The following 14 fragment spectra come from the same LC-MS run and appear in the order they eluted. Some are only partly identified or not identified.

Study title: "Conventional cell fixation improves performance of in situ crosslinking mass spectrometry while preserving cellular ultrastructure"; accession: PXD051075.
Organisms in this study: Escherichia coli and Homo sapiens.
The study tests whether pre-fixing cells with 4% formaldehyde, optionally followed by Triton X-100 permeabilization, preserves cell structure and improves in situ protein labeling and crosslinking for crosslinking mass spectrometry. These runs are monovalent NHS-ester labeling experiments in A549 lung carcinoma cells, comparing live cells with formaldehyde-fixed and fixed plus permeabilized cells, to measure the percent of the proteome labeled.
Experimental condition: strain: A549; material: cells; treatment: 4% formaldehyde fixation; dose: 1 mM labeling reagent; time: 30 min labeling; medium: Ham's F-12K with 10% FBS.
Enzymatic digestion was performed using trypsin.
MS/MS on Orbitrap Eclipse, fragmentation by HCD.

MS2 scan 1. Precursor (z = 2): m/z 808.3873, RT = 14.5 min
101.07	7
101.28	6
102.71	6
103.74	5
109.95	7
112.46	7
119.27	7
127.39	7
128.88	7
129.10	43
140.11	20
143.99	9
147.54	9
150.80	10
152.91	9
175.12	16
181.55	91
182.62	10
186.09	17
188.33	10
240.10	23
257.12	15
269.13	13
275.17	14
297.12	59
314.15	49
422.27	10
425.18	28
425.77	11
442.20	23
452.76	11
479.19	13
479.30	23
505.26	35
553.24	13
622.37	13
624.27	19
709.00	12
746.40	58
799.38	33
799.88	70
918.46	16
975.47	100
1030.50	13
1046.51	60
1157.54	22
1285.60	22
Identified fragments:
| m/z | ion |
|---|---|
| 275.17 | y2 |
| 505.26 | y4 |
| 746.40 | y6 |
| 918.46 | y8 |
| 975.47 | y9 |
| 1046.51 | y10 |
| 186.09 | b2 |
| 314.15 | b3 |
| 442.20 | b4 |
| 129.10 | y1-H2O |
| 1157.54 | y11-NH3 |
| 1285.60 | y12-NH3 |
| 297.12 | b3-NH3 |
| 425.18 | b4-NH3 |
| 553.24 | b5-NH3 |
| 624.27 | b6-NH3 |
| 101.07 | a1 |
| 799.38 | p-H2O 2+ |
| 257.12 | int. QQ |
Sequence: QGQQQAGGDGK(+56.03)TEQK, fairly confident
Cleavages seen: 9 of 14 | Protein: Isoform 2 of Heterogeneous nuclear ribonucleoprotein U (HNRNPU, Q00839-2) | Protein positions: 205-219 | Precursor neutral mass: 1614.760 Da

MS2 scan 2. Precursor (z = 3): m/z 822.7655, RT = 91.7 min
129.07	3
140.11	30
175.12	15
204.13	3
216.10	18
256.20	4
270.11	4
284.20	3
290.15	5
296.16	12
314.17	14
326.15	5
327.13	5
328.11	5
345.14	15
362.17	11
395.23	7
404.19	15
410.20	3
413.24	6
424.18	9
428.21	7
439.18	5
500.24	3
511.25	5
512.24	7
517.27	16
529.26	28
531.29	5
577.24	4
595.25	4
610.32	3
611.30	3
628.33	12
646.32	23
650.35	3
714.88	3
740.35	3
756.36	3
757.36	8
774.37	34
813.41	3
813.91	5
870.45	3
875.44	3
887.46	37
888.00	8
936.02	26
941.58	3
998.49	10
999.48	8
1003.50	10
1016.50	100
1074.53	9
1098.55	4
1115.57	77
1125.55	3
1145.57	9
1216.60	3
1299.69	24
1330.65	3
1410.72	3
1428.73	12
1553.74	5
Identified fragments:
| m/z | ion |
|---|---|
| 204.13 | y2 |
| 531.29 | y7 |
| 941.58 | y11 |
| 936.02 | y19 2+ |
| 326.15 | b5 |
| 595.25 | b8 |
| 577.24 | b8-H2O |
| 270.11 | int. PGD |
| 327.13 | int. GPGD |
| 424.18 | int. PGPGD |
| 512.24 | int. PPSET |
Sequence: GGGPGPGDPPPSETHK(+56.03)LVVVGGGGVGK isolated at M+1, tentative
Precursor neutral mass: 2465.275 Da (M+1 peak)

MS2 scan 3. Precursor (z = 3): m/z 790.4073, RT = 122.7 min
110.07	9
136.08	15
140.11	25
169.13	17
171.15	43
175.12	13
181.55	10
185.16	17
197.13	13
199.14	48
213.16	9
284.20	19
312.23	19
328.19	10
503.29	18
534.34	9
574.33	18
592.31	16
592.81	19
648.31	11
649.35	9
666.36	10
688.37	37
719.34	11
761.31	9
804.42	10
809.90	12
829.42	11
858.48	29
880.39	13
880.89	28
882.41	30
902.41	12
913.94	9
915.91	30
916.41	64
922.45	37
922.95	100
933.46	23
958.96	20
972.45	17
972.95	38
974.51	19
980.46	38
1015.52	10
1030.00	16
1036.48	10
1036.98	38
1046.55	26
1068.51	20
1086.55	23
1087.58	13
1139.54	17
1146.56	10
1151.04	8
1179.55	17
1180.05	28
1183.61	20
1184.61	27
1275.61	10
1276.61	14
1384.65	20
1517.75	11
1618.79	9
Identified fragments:
| m/z | ion |
|---|---|
| 666.36 | y5 |
| 829.42 | y6 |
| 1015.52 | y8 |
| 1146.56 | y9 |
| 1275.61 | y10 |
| 922.45 | y15 2+ |
| 199.14 | b2 |
| 312.23 | b3 |
| 913.94 | y15-NH3 2+ |
| 171.15 | a2 |
| 136.08 | imm. Y |
| 1276.61 | y10 M+1 |
Sequence: VVIVDPETGK(+56.03)EMSVYEAYRK, doubtful
Precursor neutral mass: 2368.200 Da

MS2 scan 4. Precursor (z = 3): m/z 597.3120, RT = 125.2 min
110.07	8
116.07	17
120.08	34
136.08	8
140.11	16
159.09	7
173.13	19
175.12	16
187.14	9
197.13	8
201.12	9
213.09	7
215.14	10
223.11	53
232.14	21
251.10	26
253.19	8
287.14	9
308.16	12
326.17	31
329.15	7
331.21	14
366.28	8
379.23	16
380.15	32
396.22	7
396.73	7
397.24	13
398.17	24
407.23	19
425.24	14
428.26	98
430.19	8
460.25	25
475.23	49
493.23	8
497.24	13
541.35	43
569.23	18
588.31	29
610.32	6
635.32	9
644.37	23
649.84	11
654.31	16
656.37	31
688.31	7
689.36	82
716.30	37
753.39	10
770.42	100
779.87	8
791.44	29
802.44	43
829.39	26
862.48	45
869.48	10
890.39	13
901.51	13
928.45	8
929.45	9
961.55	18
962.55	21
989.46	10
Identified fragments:
| m/z | ion |
|---|---|
| 175.12 | y1 |
| 232.14 | y2 |
| 331.21 | y3 |
| 460.25 | y4 |
| 644.37 | y5 |
| 791.44 | y6 |
| 396.22 | y6 2+ |
| 862.48 | y7 |
| 961.55 | y8 |
| 569.23 | b5 |
| 716.30 | b6 |
| 829.39 | b7 |
| 928.45 | b8 |
| 110.07 | imm. H |
| 120.08 | imm. F |
| 396.73 | y6 2+ M+1 |
| 929.45 | b8 M+1 |
| 962.55 | y8 M+1 |
Sequence: THSDQFLVAFK(+56.03)EVGR, fairly confident
Cleavages seen: 10 of 14 | Protein: ATP synthase F(1) complex subunit gamma, mitochondrial (ATP5F1C, P36542) | Protein positions: 144-158 | Precursor neutral mass: 1788.914 Da

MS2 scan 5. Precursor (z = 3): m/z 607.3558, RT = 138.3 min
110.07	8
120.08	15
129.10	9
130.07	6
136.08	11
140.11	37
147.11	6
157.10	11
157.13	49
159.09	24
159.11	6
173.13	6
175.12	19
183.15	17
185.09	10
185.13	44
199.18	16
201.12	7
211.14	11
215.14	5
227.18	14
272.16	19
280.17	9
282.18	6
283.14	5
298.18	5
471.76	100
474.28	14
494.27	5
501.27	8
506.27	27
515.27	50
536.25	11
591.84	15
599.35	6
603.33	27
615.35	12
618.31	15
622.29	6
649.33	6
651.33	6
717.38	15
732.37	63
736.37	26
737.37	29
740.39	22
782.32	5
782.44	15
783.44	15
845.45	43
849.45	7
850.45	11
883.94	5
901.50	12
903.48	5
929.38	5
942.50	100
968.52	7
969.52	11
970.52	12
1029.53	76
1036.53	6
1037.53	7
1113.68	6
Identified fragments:
| m/z | ion |
|---|---|
| 147.11 | y1 |
| 618.31 | y6 |
| 717.38 | y7 |
| 901.50 | y8 |
| 591.84 | y10 2+ |
| 129.10 | y1-H2O |
| 201.12 | y2-NH3 |
Sequence: IGPLGLSPK(+56.03)K(+56.03)VGDDIAK, tentative
Precursor neutral mass: 1819.046 Da

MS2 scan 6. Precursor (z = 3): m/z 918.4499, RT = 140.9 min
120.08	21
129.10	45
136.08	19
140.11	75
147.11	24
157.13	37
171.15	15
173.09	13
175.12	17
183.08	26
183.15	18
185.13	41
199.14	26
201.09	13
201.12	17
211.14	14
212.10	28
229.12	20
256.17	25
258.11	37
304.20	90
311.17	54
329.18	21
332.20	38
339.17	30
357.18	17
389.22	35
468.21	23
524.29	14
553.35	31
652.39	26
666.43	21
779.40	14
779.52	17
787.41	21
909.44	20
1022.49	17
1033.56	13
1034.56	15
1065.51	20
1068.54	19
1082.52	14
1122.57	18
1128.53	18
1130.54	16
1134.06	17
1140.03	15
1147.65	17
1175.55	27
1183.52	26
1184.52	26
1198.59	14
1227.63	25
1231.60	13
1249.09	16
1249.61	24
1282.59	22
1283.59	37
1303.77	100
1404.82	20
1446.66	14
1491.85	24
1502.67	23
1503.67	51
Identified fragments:
| m/z | ion |
|---|---|
| 147.11 | y1 |
| 553.35 | y5 |
| 666.43 | y6 |
| 779.52 | y7 |
| 1303.77 | y11 |
| 652.39 | y11 2+ |
| 1404.82 | y12 |
| 1491.85 | y13 |
| 1068.54 | y19 2+ |
| 1134.06 | y20 2+ |
| 1198.59 | y21 2+ |
| 201.09 | b2 |
| 258.11 | b3 |
| 357.18 | b4 |
| 129.10 | y1-H2O |
| 183.08 | b2-H2O |
| 339.17 | b4-H2O |
| 468.21 | b5-H2O |
| 173.09 | a2 |
| 329.18 | a4 |
Sequence: EAGVEMGDEDDLSTPNEK(+56.03)LLGHLVK isolated at M+1, fairly confident
Cleavages seen: 12 of 24 | Protein: Aspartate--tRNA ligase, cytoplasmic (DARS1, P14868) | Protein positions: 357-381 | Precursor neutral mass: 2752.328 Da (M+1 peak)

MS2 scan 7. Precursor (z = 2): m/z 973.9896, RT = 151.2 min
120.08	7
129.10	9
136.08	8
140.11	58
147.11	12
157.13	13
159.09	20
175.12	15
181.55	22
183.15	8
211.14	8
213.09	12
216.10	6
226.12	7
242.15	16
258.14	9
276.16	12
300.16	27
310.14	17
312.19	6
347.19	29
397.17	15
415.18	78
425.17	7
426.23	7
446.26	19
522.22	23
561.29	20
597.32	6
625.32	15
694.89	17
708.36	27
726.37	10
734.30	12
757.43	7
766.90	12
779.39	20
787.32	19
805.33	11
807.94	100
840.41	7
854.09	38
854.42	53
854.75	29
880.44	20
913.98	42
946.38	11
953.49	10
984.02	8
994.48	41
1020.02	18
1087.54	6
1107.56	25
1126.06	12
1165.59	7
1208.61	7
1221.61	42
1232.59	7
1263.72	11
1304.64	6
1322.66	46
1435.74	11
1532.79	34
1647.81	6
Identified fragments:
| m/z | ion |
|---|---|
| 147.11 | y1 |
| 276.16 | y2 |
| 347.19 | y3 |
| 446.26 | y4 |
| 561.29 | y5 |
| 708.36 | y6 |
| 779.39 | y7 |
| 880.44 | y8 |
| 994.48 | y9 |
| 1107.56 | y10 |
| 1221.61 | y11 |
| 1322.66 | y12 |
| 1435.74 | y13 |
| 1532.79 | y14 |
| 766.90 | y14 2+ |
| 1647.81 | y15 |
| 300.16 | b2 |
| 415.18 | b3 |
| 625.32 | b5 |
| 726.37 | b6 |
| 840.41 | b7 |
| 953.49 | b8 |
| 129.10 | y1-H2O |
| 258.14 | y2-H2O |
| 1304.64 | y12-H2O |
| 397.17 | b3-H2O |
| 157.13 | a1 |
| 597.32 | a5 |
| 183.15 | int. PL-CO |
| 211.14 | int. PL |
| 213.09 | int. DP |
| 216.10 | int. TN |
| 312.19 | int. PLT |
| 426.23 | int. PLTN |
| 120.08 | imm. F |
Sequence: K(+56.03)DDPLTNLNTAFDVAEK, leaning; alternatively (+56.03)-KDDPLTNLNTAFDVAEK, doubtful
Protein: Alpha-actinin-1 (ACTN1, P12814) | Protein positions: 198-214 | Precursor neutral mass: 1945.965 Da

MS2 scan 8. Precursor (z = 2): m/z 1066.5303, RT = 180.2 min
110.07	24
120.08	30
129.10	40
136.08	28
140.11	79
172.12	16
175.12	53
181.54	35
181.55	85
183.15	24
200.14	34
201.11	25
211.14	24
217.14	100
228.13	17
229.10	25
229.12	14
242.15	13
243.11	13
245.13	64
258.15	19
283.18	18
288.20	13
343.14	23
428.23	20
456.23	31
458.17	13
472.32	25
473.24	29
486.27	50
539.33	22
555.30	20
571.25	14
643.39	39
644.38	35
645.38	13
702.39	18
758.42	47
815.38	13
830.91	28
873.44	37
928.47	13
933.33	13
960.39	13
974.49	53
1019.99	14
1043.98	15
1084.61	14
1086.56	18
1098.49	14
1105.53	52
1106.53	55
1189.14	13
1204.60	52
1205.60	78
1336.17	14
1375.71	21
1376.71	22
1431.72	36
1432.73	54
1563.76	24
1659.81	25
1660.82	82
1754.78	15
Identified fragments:
| m/z | ion |
|---|---|
| 175.12 | y1 |
| 288.20 | y2 |
| 472.32 | y4 |
| 643.39 | y6 |
| 758.42 | y7 |
| 873.44 | y8 |
| 974.49 | y9 |
| 1105.53 | y10 |
| 1204.60 | y11 |
| 1431.72 | y14 |
| 1659.81 | y16 |
| 245.13 | b2 |
| 473.24 | b4 |
| 815.38 | b8 |
| 928.47 | b9 |
| 217.14 | a2 |
| 228.13 | int. GGI |
| 243.11 | int. GNA |
| 343.14 | int. PMGG |
| 456.23 | int. PMGGI |
| 555.30 | int. PMGGIV |
| 1106.53 | y10 M+1 |
| 1432.73 | y14 M+1 |
Sequence: MLLDPMGGIVMTN(+0.98)DGNAILR, confident
Cleavages seen: 13 of 19 | Protein: T-complex protein 1 subunit gamma (CCT3, P49368) | Protein positions: 49-68 | Precursor neutral mass: 2131.046 Da

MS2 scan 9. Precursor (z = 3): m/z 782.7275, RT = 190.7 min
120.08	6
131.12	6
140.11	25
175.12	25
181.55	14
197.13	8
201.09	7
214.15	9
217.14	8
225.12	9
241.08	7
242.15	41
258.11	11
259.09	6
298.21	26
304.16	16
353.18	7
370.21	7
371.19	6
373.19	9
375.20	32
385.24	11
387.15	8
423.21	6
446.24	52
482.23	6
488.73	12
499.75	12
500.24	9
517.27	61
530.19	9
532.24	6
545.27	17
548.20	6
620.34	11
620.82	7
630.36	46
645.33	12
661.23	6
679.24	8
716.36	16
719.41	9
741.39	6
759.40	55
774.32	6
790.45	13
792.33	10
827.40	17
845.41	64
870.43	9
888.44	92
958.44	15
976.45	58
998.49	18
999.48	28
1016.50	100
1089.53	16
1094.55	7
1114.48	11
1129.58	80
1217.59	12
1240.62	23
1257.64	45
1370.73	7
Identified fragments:
| m/z | ion |
|---|---|
| 175.12 | y1 |
| 304.16 | y2 |
| 375.20 | y3 |
| 446.24 | y4 |
| 517.27 | y5 |
| 630.36 | y6 |
| 759.40 | y7 |
| 888.44 | y8 |
| 1016.50 | y9 |
| 1129.58 | y10 |
| 1257.64 | y11 |
| 1370.73 | y12 |
| 298.21 | b2 |
| 385.24 | b3 |
| 645.33 | b5 |
| 716.36 | b6 |
| 845.41 | b7 |
| 423.21 | b7 2+ |
| 976.45 | b8 |
| 488.73 | b8 2+ |
| 1089.53 | b9 |
| 545.27 | b9 2+ |
| 1217.59 | b10 |
| 500.24 | y5-NH3 |
| 741.39 | y7-H2O |
| 870.43 | y8-H2O |
| 998.49 | y9-H2O |
| 999.48 | y9-NH3 |
| 499.75 | y9-H2O 2+ |
| 1240.62 | y11-NH3 |
| 827.40 | b7-H2O |
| 958.44 | b8-H2O |
| 201.09 | int. EA |
| 214.15 | int. IQ-CO |
| 241.08 | int. EE-H2O |
| 242.15 | int. IQ |
| 258.11 | int. QE |
| 259.09 | int. EE |
| 353.18 | int. LQE-H2O |
| 370.21 | int. QLQ |
| 371.19 | int. LQE |
| 373.19 | int. MIQ |
| 387.15 | int. QEE |
| 532.24 | int. K(+56.03)SME |
Sequence: LK(+56.03)SMEAEMIQLQEELAAAER, fairly confident
Cleavages seen: 17 of 19 | Protein: Myosin-9 (MYH9, P35579) | Protein positions: 1675-1694 | Precursor neutral mass: 2345.161 Da

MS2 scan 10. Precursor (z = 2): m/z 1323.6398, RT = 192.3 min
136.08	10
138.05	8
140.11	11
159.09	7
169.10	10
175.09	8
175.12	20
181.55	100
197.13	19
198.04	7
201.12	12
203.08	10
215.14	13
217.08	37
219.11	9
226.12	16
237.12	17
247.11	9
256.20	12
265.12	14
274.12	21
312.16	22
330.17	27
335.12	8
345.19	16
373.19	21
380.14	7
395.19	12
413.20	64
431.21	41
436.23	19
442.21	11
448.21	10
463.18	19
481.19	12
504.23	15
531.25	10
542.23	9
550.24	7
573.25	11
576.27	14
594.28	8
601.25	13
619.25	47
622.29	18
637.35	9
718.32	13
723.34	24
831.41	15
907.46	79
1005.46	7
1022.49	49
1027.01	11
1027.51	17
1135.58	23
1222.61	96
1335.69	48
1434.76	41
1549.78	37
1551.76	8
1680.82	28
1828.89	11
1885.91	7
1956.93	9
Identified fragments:
| m/z | ion |
|---|---|
| 175.12 | y1 |
| 436.23 | y3 |
| 622.29 | y5 |
| 723.34 | y6 |
| 907.46 | y7 |
| 1022.49 | y8 |
| 1135.58 | y9 |
| 1222.61 | y10 |
| 1335.69 | y11 |
| 1434.76 | y12 |
| 1549.78 | y13 |
| 1680.82 | y14 |
| 1027.01 | y18 2+ |
| 217.08 | b2 |
| 330.17 | b3 |
| 431.21 | b4 |
| 594.28 | b5 |
| 1005.46 | y8-NH3 |
| 312.16 | b3-H2O |
| 413.20 | b4-H2O |
| 576.27 | b5-H2O |
| 169.10 | int. PA |
| 197.13 | int. IT-H2O |
| 201.12 | int. IS |
| 215.14 | int. IT |
| 226.12 | int. PAG |
| 237.12 | int. TY-CO |
| 247.11 | int. TY-H2O |
| 265.12 | int. TY |
| 373.19 | int. PAGF |
| 504.23 | int. PAGFM |
| 619.25 | int. PAGFMD |
| 136.08 | imm. Y |
| 1027.51 | y18 2+ M+1 |
Sequence: TDITYPAGFMDVISIDK(+56.03)TGENFR, fairly confident
Cleavages seen: 16 of 22 | Protein: Small ribosomal subunit protein eS4, X isoform (RPS4X, P62701) | Protein positions: 78-100 | Precursor neutral mass: 2645.265 Da

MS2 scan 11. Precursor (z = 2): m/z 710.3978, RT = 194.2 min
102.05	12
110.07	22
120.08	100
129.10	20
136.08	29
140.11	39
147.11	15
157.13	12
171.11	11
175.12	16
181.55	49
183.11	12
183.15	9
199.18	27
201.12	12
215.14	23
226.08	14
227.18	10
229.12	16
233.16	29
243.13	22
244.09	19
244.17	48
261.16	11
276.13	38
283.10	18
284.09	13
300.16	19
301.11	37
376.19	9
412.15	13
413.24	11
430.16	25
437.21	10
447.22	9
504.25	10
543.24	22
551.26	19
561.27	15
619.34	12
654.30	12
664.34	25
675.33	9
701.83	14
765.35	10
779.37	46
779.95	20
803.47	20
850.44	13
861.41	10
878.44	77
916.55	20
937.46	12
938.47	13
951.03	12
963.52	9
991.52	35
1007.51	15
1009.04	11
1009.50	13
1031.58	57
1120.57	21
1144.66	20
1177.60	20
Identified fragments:
| m/z | ion |
|---|---|
| 147.11 | y1 |
| 244.17 | y2 |
| 619.34 | y5 |
| 803.47 | y6 |
| 916.55 | y7 |
| 1031.58 | y8 |
| 1144.66 | y9 |
| 276.13 | b3 |
| 504.25 | b5 |
| 129.10 | y1-H2O |
| 376.19 | int. FLD |
| 413.24 | int. DLK(+56.03) |
| 447.22 | int. K(+56.03)DF |
| 120.08 | imm. F |
Sequence: AGFLDLK(+56.03)DFLPK, fairly confident
Cleavages seen: 7 of 11 | Protein: Talin-1 (TLN1, Q9Y490) | Protein positions: 257-268 | Precursor neutral mass: 1418.781 Da

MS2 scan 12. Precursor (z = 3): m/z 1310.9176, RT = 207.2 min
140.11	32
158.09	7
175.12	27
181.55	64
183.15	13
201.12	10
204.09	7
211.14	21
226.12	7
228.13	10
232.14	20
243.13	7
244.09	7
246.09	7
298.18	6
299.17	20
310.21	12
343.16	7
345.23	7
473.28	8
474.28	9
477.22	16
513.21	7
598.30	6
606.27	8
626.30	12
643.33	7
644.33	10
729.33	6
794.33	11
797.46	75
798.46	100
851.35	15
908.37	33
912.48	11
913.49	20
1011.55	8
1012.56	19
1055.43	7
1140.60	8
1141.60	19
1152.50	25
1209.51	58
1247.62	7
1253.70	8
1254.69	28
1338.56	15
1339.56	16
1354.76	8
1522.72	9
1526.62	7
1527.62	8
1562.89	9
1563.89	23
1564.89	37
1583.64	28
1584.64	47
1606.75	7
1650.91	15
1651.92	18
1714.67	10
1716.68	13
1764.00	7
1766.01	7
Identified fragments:
| m/z | ion |
|---|---|
| 175.12 | y1 |
| 232.14 | y2 |
| 477.22 | y4 |
| 606.27 | y5 |
| 794.33 | y7 |
| 851.35 | y8 |
| 908.37 | y9 |
| 1152.50 | y11 |
| 1209.51 | y12 |
| 1338.56 | y13 |
| 1526.62 | y15 |
| 1583.64 | y16 |
| 1714.67 | y17 |
| 228.13 | b3 |
| 643.33 | b7 |
| 158.09 | y1-NH3 |
| 513.21 | b6-NH3 |
| 626.30 | b7-NH3 |
| 226.12 | int. GPA |
| 246.09 | int. GMG |
| 644.33 | b7 M+1 |
| 1339.56 | y13 M+1 |
| 1527.62 | y15 M+1 |
| 1584.64 | y16 M+1 |
Sequence: GIGMGNIGPAGMGMEGIGFGINK(+56.03)MGGMEGPFGGGMENMGR isolated at M+1, tentative
Precursor neutral mass: 3929.731 Da (M+1 peak)

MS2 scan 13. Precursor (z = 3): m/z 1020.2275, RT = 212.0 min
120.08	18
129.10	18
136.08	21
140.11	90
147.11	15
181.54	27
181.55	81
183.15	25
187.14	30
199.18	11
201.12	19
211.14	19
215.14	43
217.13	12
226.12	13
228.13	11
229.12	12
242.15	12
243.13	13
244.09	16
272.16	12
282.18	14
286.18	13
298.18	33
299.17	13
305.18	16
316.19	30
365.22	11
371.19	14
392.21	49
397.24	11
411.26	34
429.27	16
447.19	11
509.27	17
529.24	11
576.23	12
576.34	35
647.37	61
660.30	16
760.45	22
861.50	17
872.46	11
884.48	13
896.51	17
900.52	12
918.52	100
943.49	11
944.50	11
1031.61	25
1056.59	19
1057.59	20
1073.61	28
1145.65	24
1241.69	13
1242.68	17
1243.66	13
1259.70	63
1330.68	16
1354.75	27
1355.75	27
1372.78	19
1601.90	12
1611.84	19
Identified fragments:
| m/z | ion |
|---|---|
| 147.11 | y1 |
| 305.18 | y3 |
| 392.21 | y4 |
| 576.34 | y5 |
| 647.37 | y6 |
| 760.45 | y7 |
| 861.50 | y8 |
| 918.52 | y9 |
| 1031.61 | y10 |
| 1145.65 | y11 |
| 1259.70 | y12 |
| 1372.78 | y13 |
| 215.14 | b2 |
| 316.19 | b3 |
| 429.27 | b4 |
| 129.10 | y1-H2O |
| 900.52 | y9-H2O |
| 1241.69 | y12-H2O |
| 1355.75 | y13-NH3 |
| 298.18 | b3-H2O |
| 411.26 | b4-H2O |
| 896.51 | b9-H2O |
| 187.14 | a2 |
| 201.12 | int. DL-CO |
| 228.13 | int. IN |
| 229.12 | int. DL |
| 272.16 | int. K(+56.03)S |
| 286.18 | int. TK(+56.03) |
| 371.19 | int. K(+56.03)AD |
Sequence: TLTIVDTGIGMTK(+56.03)ADLINNLGTIAK(+56.03)SGTK, tentative; alternatively TLTLVDTGIGMTK(+56.03)ADLINNLGTIAK(+56.03)SGTK, tentative
Precursor neutral mass: 3057.661 Da

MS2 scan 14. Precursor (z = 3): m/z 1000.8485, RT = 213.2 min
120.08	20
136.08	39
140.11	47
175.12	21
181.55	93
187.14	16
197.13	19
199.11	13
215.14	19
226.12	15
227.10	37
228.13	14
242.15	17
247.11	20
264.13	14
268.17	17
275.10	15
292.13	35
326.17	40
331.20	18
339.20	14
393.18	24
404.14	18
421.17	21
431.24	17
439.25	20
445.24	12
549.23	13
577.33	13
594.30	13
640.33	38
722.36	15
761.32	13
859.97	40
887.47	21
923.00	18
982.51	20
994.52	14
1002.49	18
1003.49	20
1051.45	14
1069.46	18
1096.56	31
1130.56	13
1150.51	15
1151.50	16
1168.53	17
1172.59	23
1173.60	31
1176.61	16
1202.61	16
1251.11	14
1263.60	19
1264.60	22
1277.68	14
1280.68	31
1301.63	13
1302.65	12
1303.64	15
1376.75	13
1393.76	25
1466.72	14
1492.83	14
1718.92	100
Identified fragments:
| m/z | ion |
|---|---|
| 431.24 | y3 |
| 594.30 | y4 |
| 722.36 | y5 |
| 982.51 | y7 |
| 1096.56 | y8 |
| 1280.68 | y9 |
| 1393.76 | y10 |
| 1492.83 | y11 |
| 1718.92 | y13 |
| 859.97 | y13 2+ |
| 292.13 | b2 |
| 421.17 | b3 |
| 549.23 | b4 |
| 1069.46 | b8 |
| 1168.53 | b9 |
| 1376.75 | y10-NH3 |
| 275.10 | b2-NH3 |
| 404.14 | b3-NH3 |
| 761.32 | b6-NH3 |
| 1051.45 | b8-H2O |
| 1150.51 | b9-H2O |
| 1151.50 | b9-NH3 |
| 1263.60 | b10-H2O |
| 264.13 | a2 |
| 393.18 | a3 |
| 994.52 | p-H2O 3+ |
| 199.11 | int. PE-CO |
| 227.10 | int. PE |
| 228.13 | int. QV |
| 242.15 | int. IQ |
| 326.17 | int. PEV |
| 439.25 | int. VIPE |
| 120.08 | imm. F |
| 136.08 | imm. Y |
| 1264.60 | b10-H2O M+1 |
Sequence: QYEQQTYQVIPEVIK(+56.03)NFIQYFHK isolated at M+1, fairly confident
Cleavages seen: 14 of 22 | Protein: Eukaryotic translation initiation factor 3 subunit L (EIF3L, Q9Y262) | Protein positions: 39-61 | Precursor neutral mass: 2999.524 Da (M+1 peak)